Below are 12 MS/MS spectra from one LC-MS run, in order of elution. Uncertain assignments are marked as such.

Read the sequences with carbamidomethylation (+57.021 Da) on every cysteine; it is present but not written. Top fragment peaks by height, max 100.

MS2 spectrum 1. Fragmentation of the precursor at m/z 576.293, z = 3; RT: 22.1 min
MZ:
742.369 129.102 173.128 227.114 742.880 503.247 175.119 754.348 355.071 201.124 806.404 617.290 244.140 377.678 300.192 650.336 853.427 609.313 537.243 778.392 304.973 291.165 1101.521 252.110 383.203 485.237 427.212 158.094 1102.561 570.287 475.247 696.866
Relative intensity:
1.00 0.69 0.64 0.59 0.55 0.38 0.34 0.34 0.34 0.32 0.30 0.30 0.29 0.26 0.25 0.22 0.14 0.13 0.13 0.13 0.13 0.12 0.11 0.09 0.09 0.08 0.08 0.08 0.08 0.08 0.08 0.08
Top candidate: SRPERPPEQITTCR (0.99)
Calculated mass: 1725.8581 Da
Source protein: Thrombospondin (DPMN_108994, A0A9D4QLI8)
Protein positions: 249-262
Marked peaks:
y12 2+: 742.369
b2-NH3: 227.114
y1: 175.119
b2: 244.140
y5: 650.336
b5-NH3: 609.313
y4: 537.243
y6: 778.392
y9: 1101.521
int(RPE): 383.203
y1-NH3: 158.094
precursor-H2O 3+: 570.287
b8 2+: 475.247
b12 2+: 696.866
Another precursor seems to contribute: SIVVHNPDGSK, 2+, precursor 576.80. Ions: b2 201.124, y3 291.165, b3 300.192, y5 503.247, y6 617.290, y7 754.348

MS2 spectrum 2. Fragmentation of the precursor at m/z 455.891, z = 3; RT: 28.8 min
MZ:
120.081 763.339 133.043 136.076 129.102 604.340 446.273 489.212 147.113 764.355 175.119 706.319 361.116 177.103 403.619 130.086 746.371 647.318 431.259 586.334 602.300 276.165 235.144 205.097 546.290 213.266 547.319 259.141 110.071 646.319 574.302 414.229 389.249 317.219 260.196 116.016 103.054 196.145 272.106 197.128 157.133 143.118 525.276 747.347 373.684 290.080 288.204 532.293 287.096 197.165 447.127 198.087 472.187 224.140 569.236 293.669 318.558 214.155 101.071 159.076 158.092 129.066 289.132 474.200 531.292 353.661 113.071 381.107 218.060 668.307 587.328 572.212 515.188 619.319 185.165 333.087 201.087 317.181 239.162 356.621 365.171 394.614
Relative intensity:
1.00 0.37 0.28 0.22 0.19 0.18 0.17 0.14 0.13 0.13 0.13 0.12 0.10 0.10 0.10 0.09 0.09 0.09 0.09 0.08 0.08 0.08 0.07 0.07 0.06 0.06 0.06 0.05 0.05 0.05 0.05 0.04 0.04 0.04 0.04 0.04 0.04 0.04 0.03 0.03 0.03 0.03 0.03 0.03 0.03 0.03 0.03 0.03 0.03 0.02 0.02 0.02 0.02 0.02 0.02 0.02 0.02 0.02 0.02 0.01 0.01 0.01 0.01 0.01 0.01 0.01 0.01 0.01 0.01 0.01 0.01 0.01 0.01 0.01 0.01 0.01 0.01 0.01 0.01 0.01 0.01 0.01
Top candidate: no reliable match

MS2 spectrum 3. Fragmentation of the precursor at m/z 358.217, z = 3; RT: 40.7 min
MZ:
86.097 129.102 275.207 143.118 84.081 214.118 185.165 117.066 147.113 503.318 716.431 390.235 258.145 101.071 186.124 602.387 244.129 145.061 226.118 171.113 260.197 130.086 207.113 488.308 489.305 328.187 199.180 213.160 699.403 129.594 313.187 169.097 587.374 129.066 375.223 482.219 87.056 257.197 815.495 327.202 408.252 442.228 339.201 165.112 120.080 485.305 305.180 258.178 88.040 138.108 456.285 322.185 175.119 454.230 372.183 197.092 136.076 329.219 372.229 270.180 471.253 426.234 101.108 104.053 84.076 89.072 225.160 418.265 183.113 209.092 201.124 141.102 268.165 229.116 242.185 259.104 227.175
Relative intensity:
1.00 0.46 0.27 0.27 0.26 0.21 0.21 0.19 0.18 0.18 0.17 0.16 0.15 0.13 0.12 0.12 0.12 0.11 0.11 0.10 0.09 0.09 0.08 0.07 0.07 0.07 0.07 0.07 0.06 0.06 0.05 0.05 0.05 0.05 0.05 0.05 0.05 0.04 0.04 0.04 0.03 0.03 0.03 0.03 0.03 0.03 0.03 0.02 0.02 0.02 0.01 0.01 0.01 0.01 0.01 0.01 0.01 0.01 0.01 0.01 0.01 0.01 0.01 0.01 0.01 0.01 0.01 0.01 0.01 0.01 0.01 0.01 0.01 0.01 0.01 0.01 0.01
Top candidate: LVGNSVLDKK (0.90)
Calculated mass: 1071.6288 Da
Source protein: SRCR domain-containing protein (DPMN_058228, A0A9D4HDB8)
Protein positions: 373-382
Marked peaks:
immonium L/I: 86.097
y1-H2O: 129.102
y2: 275.207
immonium K-NH3: 84.081
a2: 185.165
y1: 147.113
y4: 503.318
y3: 390.235
y5: 602.387
y1-NH3: 130.086
int(VLD): 328.187
b2: 213.160
y2-NH3 2+: 129.594
immonium N: 87.056
y2-H2O: 257.197
y4-H2O: 485.305
y2-NH3: 258.178
immonium D: 88.040
y2 2+: 138.108
int(VLDK): 456.285
b5-NH3: 454.230
b3: 270.180
b5: 471.253
immonium K: 101.108
a3: 242.185
int(GNS): 259.104

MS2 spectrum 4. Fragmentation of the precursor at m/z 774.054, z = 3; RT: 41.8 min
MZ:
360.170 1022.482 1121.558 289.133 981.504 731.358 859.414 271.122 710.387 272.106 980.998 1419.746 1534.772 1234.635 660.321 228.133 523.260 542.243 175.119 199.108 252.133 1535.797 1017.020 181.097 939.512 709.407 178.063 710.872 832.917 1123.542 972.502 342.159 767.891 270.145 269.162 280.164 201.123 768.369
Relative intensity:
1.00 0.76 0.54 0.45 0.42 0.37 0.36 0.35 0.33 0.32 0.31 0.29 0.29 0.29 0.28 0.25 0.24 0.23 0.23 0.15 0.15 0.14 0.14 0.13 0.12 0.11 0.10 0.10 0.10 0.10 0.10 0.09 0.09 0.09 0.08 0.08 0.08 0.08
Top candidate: no reliable match

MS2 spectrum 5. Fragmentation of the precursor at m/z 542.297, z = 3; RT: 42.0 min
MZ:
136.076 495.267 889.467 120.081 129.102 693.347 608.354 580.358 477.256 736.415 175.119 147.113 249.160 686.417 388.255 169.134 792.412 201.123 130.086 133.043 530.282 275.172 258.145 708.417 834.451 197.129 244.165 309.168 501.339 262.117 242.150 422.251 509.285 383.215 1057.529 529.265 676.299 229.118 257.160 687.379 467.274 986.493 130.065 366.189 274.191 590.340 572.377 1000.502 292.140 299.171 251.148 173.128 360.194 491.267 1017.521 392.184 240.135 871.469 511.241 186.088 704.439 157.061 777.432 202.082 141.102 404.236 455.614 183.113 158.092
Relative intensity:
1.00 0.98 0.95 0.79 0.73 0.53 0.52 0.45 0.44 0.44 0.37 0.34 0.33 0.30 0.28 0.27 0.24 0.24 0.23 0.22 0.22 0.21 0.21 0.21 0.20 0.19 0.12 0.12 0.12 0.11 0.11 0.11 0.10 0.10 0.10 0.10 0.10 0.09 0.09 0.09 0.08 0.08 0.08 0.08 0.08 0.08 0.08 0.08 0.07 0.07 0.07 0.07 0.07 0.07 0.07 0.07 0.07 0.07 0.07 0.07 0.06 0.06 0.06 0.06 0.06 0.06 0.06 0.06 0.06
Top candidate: RGPPSIQPVYFHAR (0.98)
Calculated mass: 1623.8634 Da
Marked peaks:
immonium Y: 136.076
b5: 495.267
y7: 889.467
immonium F: 120.081
y5: 693.347
b6: 608.354
a6: 580.358
b5-H2O: 477.256
b7: 736.415
y1: 175.119
int(PV-CO): 169.134
y6: 792.412
int(SI): 201.123
y4: 530.282
a7: 708.417
int(PV): 197.129
int(IQ): 242.150
y3: 383.215
a5: 467.274
y3-NH3: 366.189
b6-H2O: 590.340
y8-NH3: 1000.502
int(SI-CO): 173.128
b7-NH3 2+: 360.194
y8: 1017.521
int(SI-H2O): 183.113
y1-NH3: 158.092

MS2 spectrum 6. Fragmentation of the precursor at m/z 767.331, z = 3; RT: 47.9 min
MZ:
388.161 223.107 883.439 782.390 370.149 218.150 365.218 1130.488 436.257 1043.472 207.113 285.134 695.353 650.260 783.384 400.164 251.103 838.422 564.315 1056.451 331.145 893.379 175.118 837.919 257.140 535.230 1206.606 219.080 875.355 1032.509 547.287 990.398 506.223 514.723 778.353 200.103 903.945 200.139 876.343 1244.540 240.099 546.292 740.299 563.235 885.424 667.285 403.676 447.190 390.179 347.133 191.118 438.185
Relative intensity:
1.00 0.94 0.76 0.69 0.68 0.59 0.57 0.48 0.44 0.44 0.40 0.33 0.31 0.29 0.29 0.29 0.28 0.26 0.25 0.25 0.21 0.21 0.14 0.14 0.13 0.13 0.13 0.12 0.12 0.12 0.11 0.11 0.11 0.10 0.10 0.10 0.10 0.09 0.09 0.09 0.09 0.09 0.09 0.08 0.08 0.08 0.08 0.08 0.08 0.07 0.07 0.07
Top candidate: not identified

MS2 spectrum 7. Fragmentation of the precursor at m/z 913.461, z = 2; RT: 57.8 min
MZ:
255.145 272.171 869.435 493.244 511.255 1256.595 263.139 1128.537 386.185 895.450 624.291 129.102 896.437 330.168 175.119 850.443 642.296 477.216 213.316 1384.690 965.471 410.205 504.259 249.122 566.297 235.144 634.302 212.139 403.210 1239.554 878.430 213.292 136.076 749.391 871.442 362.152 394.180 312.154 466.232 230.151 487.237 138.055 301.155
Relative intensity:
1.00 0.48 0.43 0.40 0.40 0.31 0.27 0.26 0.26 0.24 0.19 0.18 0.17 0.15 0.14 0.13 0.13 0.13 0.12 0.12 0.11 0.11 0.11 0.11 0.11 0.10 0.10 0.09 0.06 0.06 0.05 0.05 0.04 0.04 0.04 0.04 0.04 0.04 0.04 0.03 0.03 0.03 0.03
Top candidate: not identified

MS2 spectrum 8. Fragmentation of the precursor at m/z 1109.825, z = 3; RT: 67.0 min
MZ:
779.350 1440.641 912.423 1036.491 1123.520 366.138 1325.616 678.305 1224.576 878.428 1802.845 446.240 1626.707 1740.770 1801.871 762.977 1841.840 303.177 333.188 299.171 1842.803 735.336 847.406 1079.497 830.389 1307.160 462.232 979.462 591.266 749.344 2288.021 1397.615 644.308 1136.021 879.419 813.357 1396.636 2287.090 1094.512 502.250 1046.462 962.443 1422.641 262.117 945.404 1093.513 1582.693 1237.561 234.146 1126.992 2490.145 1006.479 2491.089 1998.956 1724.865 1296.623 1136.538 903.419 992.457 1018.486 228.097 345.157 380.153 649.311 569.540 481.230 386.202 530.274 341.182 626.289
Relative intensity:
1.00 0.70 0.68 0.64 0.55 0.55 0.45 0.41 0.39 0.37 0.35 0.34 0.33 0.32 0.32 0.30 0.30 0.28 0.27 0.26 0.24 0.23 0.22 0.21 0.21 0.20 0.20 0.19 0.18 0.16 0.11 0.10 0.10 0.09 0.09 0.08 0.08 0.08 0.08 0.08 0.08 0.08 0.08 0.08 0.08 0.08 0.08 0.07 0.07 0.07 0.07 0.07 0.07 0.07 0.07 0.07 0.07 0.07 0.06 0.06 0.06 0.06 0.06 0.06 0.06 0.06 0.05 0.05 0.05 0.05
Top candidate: no peptide assigned

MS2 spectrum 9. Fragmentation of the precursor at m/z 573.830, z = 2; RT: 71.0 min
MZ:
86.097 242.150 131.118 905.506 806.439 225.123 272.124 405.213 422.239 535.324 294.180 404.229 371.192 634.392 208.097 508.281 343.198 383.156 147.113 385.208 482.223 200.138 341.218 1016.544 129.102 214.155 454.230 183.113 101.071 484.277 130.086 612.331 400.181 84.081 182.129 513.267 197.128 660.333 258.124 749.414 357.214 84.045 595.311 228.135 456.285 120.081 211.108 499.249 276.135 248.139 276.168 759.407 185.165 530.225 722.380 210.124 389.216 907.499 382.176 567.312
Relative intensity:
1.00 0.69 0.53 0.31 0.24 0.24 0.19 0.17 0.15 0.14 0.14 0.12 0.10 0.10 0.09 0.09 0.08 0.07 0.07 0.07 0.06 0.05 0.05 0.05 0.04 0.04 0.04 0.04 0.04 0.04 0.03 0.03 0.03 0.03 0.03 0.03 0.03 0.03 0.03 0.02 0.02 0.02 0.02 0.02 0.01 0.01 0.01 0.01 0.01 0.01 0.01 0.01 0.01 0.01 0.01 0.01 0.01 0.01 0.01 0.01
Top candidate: no confident match

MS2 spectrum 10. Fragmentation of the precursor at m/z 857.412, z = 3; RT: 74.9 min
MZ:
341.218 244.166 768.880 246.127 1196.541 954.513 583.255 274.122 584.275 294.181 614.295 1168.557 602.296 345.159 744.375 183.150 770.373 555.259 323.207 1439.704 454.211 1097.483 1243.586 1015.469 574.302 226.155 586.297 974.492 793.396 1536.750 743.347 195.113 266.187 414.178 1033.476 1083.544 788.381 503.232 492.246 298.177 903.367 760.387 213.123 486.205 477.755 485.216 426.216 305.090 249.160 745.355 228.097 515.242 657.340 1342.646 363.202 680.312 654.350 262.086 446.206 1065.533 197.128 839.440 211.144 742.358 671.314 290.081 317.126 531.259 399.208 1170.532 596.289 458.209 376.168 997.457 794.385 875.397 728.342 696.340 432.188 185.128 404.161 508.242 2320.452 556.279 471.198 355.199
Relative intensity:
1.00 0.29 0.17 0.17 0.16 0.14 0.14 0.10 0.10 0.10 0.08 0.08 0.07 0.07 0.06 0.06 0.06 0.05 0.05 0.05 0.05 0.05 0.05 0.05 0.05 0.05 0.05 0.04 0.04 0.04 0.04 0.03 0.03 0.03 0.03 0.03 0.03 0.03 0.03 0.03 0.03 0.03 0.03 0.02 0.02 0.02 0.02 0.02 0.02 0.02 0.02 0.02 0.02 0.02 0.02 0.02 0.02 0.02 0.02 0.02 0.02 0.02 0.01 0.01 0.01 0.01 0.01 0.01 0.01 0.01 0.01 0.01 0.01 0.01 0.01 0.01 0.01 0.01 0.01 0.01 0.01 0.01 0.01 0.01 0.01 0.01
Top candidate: unassigned
A peptide near this m/z would explain some peaks: CLATGVWSGTPPVCEPISCGVPPK, 3+, precursor 857.08. Ions: y2 244.166, b2 274.122, y3 341.218, b3 345.159, b4 446.206, b6 602.296, y6 657.340, y7 744.375, b7 788.381, y9 954.513, b10 1033.476, y10 1083.544, y11 1243.586, y12 1342.646, y13 1439.704, y14 1536.750

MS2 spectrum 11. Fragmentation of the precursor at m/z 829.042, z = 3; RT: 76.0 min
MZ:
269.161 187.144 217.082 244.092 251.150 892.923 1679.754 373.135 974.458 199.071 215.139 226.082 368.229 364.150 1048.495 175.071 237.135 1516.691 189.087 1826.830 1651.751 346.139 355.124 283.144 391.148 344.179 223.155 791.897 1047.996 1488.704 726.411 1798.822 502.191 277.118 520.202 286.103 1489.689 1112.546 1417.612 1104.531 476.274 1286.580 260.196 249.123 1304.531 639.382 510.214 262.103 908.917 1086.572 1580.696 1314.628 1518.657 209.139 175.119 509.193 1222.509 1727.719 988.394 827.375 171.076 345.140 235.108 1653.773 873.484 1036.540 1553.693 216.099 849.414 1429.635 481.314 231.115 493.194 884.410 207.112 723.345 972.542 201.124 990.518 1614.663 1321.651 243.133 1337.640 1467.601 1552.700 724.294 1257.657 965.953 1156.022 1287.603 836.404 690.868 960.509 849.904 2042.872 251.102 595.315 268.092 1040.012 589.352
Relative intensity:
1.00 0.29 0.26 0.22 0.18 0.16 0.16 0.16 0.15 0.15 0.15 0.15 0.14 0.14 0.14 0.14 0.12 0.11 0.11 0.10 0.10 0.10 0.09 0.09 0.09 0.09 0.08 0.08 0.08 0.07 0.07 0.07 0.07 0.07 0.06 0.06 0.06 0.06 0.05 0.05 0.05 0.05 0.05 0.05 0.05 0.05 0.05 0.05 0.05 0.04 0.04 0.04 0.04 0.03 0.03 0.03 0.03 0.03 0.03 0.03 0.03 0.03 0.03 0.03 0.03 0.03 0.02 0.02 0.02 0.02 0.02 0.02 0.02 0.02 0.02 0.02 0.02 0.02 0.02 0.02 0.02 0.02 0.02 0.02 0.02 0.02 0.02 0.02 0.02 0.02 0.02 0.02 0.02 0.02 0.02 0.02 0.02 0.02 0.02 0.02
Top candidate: no confident match

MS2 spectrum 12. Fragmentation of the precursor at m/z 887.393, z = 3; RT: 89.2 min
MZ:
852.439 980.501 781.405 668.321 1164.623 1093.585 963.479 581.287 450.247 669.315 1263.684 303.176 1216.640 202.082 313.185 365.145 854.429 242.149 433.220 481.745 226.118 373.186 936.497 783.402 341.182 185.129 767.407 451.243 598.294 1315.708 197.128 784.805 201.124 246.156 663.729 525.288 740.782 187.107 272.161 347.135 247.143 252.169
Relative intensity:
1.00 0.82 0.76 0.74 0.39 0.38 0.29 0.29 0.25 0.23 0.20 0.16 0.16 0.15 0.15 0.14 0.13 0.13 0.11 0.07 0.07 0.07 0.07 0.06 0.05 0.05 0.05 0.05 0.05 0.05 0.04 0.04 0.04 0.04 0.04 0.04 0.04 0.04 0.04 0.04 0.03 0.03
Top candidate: unknown

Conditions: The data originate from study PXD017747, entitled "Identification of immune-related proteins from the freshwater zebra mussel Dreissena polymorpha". Derived from Dreissena polymorpha. Digestion was done with trypsin. MS/MS acquired on Q Exactive HF.